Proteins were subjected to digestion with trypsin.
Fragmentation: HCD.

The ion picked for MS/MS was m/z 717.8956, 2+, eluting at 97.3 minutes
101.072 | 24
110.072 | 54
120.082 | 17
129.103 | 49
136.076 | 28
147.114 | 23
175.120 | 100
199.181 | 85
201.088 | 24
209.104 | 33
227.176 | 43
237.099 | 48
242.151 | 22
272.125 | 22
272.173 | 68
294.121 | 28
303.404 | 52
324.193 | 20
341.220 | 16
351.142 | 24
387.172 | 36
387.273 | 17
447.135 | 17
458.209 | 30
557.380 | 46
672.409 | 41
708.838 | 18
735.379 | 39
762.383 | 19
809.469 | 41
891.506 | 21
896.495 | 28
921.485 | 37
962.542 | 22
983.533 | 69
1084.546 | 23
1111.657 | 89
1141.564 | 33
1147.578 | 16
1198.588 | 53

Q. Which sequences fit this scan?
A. (pyro)-QVLQSSHDGLVIR (confidence 99%)

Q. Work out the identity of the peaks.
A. {"175.120": "y1", "387.273": "y3", "557.380": "y5", "672.409": "y6", "809.469": "y7", "896.495": "y8", "983.533": "y9", "324.193": "b3", "1147.578": "b11", "341.220": "internal-VLQ", "101.072": "imm. Q", "110.072": "imm. H"}